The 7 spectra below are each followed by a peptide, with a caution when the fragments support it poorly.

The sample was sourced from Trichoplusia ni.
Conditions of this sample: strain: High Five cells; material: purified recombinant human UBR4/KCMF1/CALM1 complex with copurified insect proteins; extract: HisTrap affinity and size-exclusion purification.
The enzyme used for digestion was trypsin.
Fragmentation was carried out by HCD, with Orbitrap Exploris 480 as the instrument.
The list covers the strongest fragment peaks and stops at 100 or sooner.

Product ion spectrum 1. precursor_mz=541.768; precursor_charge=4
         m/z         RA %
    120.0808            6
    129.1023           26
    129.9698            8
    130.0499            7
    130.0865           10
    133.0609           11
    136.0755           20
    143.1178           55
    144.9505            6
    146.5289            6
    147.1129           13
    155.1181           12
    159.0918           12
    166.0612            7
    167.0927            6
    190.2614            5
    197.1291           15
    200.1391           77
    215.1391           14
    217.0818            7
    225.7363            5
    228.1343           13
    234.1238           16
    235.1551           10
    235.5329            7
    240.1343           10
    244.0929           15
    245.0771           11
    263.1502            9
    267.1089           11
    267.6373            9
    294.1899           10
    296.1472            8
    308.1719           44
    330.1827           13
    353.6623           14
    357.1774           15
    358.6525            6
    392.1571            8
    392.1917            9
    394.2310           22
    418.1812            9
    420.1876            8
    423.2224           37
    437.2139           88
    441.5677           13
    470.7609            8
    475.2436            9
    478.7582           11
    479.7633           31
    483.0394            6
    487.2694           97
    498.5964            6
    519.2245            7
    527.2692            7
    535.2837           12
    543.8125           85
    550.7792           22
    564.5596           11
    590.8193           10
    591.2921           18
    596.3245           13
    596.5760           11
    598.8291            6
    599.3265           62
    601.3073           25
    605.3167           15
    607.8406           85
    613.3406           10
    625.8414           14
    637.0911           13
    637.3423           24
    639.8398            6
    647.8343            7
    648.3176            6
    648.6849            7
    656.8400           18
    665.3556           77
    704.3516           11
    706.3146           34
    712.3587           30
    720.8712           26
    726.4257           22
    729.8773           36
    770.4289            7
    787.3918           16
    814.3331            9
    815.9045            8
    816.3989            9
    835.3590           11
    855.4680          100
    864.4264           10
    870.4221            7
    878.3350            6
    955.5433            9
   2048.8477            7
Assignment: LH(+57.02)EPGDEDQLWAERRQK
Match probability: 0.60
Also possible: (+57.02)-LHEPGDEDQLWAERRQK (0.10)
Annotated peaks under the best match:
- 147.11: y1
- 294.19: y4^2
- 394.23: y6^2
- 487.27: y7^2
- 543.81: y8^2
- 607.84: y9^2
- 665.36: y10^2
- 729.88: y11^2
- 787.39: y12^2
- 815.90: y13^2
- 864.43: y14^2
- 308.17: b2
- 437.21: b3
- 267.64: b4^2
- 591.29: b5
- 296.15: b5^2
- 706.31: b6
- 353.66: b6^2
- 835.36: b7
- 418.18: b7^2
- 129.10: y1-H2O
- 130.09: y1-NH3
- 770.43: y6-NH3
- 478.76: y7-NH3^2
- 598.83: y9-H2O^2
- 599.33: y9-NH3^2
- 656.84: y10-NH3^2
- 720.87: y11-H2O^2
- 217.08: int. DE-CO
- 244.09: int. DQ
- 245.08: int. DE
- 357.18: int. DQL
- 159.09: imm W
- 816.40: y13^2 13C

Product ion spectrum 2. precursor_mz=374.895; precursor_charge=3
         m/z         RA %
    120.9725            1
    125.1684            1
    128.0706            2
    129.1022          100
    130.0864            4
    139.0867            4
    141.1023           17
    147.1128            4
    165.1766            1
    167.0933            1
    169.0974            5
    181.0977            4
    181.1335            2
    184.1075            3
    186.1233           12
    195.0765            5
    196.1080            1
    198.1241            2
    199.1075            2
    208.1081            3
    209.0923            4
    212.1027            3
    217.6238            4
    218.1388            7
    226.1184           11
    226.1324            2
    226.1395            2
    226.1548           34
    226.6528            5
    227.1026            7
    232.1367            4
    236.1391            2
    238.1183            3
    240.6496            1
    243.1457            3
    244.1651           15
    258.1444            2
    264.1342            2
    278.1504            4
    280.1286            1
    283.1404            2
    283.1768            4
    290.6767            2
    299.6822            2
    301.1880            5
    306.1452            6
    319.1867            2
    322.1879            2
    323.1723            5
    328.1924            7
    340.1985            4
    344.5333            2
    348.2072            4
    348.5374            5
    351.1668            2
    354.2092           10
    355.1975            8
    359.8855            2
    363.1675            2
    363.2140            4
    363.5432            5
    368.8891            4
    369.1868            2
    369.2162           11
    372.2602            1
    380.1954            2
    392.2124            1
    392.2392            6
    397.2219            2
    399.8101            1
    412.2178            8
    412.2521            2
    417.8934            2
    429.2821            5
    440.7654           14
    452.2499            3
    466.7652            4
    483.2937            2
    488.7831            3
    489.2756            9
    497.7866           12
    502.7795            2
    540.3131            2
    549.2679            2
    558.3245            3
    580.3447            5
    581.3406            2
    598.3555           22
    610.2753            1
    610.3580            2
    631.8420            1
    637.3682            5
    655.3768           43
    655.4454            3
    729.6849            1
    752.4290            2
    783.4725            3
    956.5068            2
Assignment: KNPKPEK(+57.02)PK
Match probability: 0.30
Also possible: KNPKPE(+57.02)KPK (0.10)
Annotated peaks under the best match:
- 147.11: y1
- 244.17: y2
- 429.28: y3
- 558.32: y4
- 655.38: y5
- 328.19: y5^2
- 783.47: y6
- 392.24: y6^2
- 440.77: y7^2
- 497.79: y8^2
- 243.15: b2
- 340.20: b3
- 283.18: b5^2
- 488.78: b8^2
- 129.10: y1-H2O
- 130.09: y1-NH3
- 226.15: y2-H2O
- 412.25: y3-NH3
- 540.31: y4-H2O
- 637.37: y5-H2O
- 319.19: y5-H2O^2
- 489.28: y8-NH3^2
- 226.12: b2-NH3
- 322.19: b3-H2O
- 323.17: b3-NH3
- 226.14: b4-NH3^2
- 368.89: precursor-H2O^3
- 369.22: precursor-NH3^3
- 355.20: int. KPE
- 412.22: int. PEK(+57.02)
- 452.25: int. PKPE

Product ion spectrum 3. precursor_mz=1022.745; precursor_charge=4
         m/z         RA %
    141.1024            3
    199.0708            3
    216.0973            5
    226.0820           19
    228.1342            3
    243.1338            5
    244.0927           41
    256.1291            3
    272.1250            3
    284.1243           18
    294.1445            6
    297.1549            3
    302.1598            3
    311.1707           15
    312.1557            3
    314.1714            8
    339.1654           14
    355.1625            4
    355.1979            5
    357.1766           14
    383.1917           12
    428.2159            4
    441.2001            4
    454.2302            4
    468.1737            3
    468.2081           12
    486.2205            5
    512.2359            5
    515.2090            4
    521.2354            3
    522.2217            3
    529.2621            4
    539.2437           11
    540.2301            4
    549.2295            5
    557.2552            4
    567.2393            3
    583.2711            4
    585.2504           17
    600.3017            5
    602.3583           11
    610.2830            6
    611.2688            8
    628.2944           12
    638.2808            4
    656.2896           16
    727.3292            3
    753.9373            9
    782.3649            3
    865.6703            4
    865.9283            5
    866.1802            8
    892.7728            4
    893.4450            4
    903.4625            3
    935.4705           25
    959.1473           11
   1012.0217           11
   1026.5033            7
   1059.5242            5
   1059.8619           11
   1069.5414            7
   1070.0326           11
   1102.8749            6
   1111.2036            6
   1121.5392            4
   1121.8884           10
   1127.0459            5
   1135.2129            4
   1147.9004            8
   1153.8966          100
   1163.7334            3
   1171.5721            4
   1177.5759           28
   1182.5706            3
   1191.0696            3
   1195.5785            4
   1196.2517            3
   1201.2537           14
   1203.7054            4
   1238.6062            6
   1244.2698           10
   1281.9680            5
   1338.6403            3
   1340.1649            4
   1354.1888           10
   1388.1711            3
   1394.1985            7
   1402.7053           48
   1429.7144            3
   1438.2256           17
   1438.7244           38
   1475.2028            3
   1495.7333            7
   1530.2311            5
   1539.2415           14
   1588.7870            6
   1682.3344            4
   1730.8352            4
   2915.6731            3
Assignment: ENIEAAPGEVSDAPPTKQDDEEEEGFVPVISHGRRPGK at M+1
Match probability: 0.99
Also possible: none
Annotated peaks:
- 1203.71: y11
- 602.36: y11^2
- 753.94: y14^2
- 1012.02: y18^2
- 1069.54: y19^2
- 1127.05: y20^2
- 1191.07: y21^2
- 1354.19: y24^2
- 1402.71: y25^2
- 935.47: y25^3
- 1438.23: y26^2
- 959.15: y26^3
- 1495.73: y27^2
- 1539.24: y28^2
- 1026.50: y28^3
- 1588.79: y29^2
- 1059.52: y29^3
- 1121.54: y31^3
- 1153.90: y32^3
- 1177.58: y33^3
- 1201.25: y34^3
- 1244.27: y35^3
- 1281.97: y36^3
- 244.09: b2
- 357.18: b3
- 486.22: b4
- 557.26: b5
- 628.29: b6
- 782.36: b8
- 1182.57: y21-NH3^2
- 1394.20: y25-NH3^2
- 1429.71: y26-NH3^2
- 1530.23: y28-H2O^2
- 226.08: b2-H2O
- 339.17: b3-H2O
- 468.21: b4-H2O
- 539.24: b5-H2O
- 540.23: b5-NH3
- 610.28: b6-H2O
- 611.27: b6-NH3
- 216.10: a2
- 529.26: a5
- 600.30: a6
- 228.13: int. NI
- 243.13: int. IE
- 272.13: int. EAA
- 284.12: int. PGE
- 297.15: int. AAPG
- 314.17: int. IEA
- 355.16: int. APGE
- 383.19: int. PGEV
- 428.22: int. NIEA
- 585.25: int. PGEVSD
- 1059.86: y29^3 13C
- 1438.72: y26^2 13C

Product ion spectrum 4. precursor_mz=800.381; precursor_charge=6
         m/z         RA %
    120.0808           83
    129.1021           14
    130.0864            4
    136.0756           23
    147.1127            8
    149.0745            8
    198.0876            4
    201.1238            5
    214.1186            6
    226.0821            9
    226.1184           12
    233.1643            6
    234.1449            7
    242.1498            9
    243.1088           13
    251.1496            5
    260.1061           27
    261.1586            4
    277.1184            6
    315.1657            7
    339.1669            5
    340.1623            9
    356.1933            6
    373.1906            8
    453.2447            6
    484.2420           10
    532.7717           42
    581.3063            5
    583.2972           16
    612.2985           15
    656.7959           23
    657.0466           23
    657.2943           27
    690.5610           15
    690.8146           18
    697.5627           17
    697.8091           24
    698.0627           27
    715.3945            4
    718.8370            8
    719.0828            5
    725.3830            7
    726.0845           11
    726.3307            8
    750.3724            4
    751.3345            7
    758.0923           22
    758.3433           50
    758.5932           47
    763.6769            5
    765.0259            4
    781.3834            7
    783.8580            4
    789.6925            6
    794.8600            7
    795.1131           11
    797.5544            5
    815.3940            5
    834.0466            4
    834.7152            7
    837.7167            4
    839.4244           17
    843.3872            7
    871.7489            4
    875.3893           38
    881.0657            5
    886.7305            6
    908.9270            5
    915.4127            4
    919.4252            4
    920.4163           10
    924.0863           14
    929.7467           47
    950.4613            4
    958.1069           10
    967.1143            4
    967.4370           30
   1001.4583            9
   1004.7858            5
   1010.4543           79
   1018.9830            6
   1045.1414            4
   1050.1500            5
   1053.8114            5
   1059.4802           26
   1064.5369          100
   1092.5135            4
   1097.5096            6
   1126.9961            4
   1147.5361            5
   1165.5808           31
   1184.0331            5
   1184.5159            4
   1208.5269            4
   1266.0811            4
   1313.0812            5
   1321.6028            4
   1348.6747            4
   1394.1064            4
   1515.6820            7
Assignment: MQIYKPYRASAHDMC(+57.02)RFHSEDYIEFLQNVTPQNIQSYSK at M+2
Match probability: 0.80
Also possible: MQIYKPYRASAHDMC(+57.02)RFHSEDYIEFLQN(+0.98)VTPQNIQSYSK at M+1 (0.10)
Annotated peaks under the best match:
- 147.11: y1
- 234.14: y2
- 484.24: y4
- 612.30: y5
- 725.38: y6
- 839.42: y7
- 1064.54: y9
- 532.77: y9^2
- 1165.58: y10
- 583.30: y10^2
- 260.11: b2
- 373.19: b3
- 781.38: b13^2
- 765.03: b18^3
- 875.39: b21^3
- 1394.11: b22^2
- 929.75: b22^3
- 967.44: b23^3
- 1010.45: b24^3
- 1059.48: b25^3
- 129.10: y1-H2O
- 130.09: y1-NH3
- 950.46: y8-NH3
- 201.12: int. VT
- 214.12: int. NV
- 226.12: int. PQ
- 233.16: int. FL-CO
- 242.15: int. QI
- 243.11: int. QN
- 261.16: int. FL
- 277.12: int. EF
- 315.17: int. NVT
- 340.16: int. PQN
- 356.19: int. LQN
- 453.24: int. PQNI
- 581.31: int. PQNIQ
- 120.08: imm F
- 136.08: imm Y

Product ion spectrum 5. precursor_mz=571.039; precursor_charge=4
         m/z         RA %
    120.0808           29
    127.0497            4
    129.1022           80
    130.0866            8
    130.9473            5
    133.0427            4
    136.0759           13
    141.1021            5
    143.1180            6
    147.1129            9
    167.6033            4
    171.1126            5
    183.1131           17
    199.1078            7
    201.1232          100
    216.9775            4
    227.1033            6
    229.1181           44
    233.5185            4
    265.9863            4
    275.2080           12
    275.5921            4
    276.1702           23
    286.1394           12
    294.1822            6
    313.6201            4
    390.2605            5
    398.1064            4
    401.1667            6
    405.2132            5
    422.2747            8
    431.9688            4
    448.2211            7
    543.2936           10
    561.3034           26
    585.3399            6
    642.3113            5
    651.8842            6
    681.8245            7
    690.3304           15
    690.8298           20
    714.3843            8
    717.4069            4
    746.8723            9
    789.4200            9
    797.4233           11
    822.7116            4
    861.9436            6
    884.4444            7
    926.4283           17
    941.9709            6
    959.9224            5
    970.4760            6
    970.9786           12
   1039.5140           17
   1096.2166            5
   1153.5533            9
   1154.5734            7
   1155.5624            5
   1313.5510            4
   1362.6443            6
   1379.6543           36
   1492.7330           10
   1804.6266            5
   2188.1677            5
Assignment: IDLGDFKLPENLN(-17.03)DEYFKK
Match probability: 0.70
Also possible: none
Annotated peaks:
- 147.11: y1
- 275.21: y2
- 422.27: y3
- 585.34: y4
- 714.38: y5
- 926.43: y7
- 1039.51: y8
- 1153.55: y9
- 1379.65: y11
- 690.33: y11^2
- 1492.73: y12
- 746.87: y12^2
- 884.44: y14^2
- 941.97: y15^2
- 970.48: y16^2
- 229.12: b2
- 789.42: b7
- 129.10: y1-H2O
- 130.09: y1-NH3
- 681.82: y11-NH3^2
- 201.12: a2
- 143.12: int. LG-CO
- 171.11: int. LG
- 199.11: int. PE-CO
- 227.10: int. PE
- 276.17: int. FK
- 286.14: int. DLG
- 401.17: int. DLGD
- 448.22: int. GDFK
- 120.08: imm F
- 136.08: imm Y
- 690.83: y11^2 13C
- 970.98: y16^2 13C

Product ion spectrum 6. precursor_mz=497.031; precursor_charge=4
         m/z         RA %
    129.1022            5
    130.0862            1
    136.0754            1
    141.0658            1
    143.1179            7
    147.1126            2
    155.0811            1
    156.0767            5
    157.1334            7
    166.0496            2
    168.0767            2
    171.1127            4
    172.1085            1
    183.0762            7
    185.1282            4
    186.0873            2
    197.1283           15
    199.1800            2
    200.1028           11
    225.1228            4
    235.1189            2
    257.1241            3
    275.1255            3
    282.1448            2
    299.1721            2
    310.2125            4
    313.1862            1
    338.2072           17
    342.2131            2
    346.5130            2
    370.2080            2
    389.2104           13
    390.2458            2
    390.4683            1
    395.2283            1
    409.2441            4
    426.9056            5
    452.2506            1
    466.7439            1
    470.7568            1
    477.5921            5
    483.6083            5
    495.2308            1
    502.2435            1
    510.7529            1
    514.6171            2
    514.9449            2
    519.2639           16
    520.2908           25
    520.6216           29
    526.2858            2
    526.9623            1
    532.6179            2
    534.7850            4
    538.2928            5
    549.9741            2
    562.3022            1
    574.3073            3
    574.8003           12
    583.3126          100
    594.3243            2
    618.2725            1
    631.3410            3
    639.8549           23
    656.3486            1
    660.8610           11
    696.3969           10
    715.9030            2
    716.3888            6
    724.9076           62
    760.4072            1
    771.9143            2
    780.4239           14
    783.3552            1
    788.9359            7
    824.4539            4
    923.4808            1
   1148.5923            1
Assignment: (-18.01)-ELLAQGLLPQRQHERSK
Match probability: 0.75
Also possible: none
Annotated peaks:
- 147.11: y1
- 390.25: y3
- 656.35: y5
- 470.76: y7^2
- 534.79: y8^2
- 583.31: y9^2
- 389.21: y9^3
- 639.85: y10^2
- 426.91: y10^3
- 696.40: y11^2
- 724.91: y12^2
- 483.61: y12^3
- 788.94: y13^2
- 824.45: y14^2
- 549.97: y14^3
- 225.12: b2
- 338.21: b3
- 409.24: b4
- 594.32: b6
- 129.10: y1-H2O
- 130.09: y1-NH3
- 923.48: y7-NH3
- 1148.59: y9-NH3
- 574.31: y9-H2O^2
- 574.80: y9-NH3^2
- 631.34: y10-NH3^2
- 715.90: y12-H2O^2
- 716.39: y12-NH3^2
- 780.42: y13-NH3^2
- 197.13: a2
- 310.21: a3
- 143.12: int. GL-CO
- 157.13: int. LA-CO
- 171.11: int. GL
- 172.11: int. AQ-CO
- 185.13: int. LA
- 186.09: int. QG
- 200.10: int. AQ
- 257.12: int. AQG
- 299.17: int. QGL
- 313.19: int. LAQ
- 370.21: int. LAQG

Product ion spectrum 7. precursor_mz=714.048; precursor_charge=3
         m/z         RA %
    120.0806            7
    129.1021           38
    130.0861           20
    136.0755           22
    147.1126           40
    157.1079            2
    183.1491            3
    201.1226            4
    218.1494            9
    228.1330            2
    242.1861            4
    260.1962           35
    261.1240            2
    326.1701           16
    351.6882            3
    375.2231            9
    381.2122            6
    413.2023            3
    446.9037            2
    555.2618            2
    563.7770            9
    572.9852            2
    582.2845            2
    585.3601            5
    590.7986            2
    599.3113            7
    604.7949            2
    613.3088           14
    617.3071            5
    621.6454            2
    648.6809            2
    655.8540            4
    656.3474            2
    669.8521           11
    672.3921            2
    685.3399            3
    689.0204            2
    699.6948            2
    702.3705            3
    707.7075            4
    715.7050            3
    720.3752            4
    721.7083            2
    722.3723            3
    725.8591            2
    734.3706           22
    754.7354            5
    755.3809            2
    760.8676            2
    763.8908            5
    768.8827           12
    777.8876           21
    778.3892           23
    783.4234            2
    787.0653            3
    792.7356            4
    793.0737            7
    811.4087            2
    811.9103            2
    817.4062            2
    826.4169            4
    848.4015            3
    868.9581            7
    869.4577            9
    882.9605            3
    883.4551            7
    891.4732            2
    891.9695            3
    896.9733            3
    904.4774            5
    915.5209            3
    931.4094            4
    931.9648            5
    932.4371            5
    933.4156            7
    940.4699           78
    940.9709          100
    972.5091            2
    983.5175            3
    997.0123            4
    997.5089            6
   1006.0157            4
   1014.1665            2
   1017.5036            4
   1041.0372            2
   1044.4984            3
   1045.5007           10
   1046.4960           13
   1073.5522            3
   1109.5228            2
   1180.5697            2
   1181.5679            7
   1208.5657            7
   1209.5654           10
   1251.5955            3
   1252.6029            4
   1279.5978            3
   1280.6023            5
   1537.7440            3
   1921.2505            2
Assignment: RRYPEYFNVIESPIDLK at M+1
Match probability: 0.99
Also possible: none
Annotated peaks:
- 147.11: y1
- 260.20: y2
- 375.22: y3
- 585.36: y5
- 672.39: y6
- 157.11: b2^2
- 702.37: b5
- 351.69: b5^2
- 563.78: b8^2
- 613.31: b9^2
- 669.85: b10^2
- 734.37: b11^2
- 777.89: b12^2
- 826.42: b13^2
- 882.96: b14^2
- 940.47: b15^2
- 997.01: b16^2
- 129.10: y1-H2O
- 130.09: y1-NH3
- 242.19: y2-H2O
- 783.42: y7-H2O
- 685.34: b5-NH3
- 848.40: b6-NH3
- 1109.52: b8-NH3
- 555.26: b8-NH3^2
- 604.79: b9-NH3^2
- 725.86: b11-NH3^2
- 1537.74: b12-NH3
- 768.88: b12-H2O^2
- 817.41: b13-H2O^2
- 931.96: b15-NH3^2
- 707.71: precursor-H2O^3
- 261.12: int. YP
- 326.17: int. PID
- 413.20: int. SPID
- 120.08: imm F
- 136.08: imm Y
- 778.39: b12^2 13C
- 883.46: b14^2 13C
- 940.97: b15^2 13C
- 997.51: b16^2 13C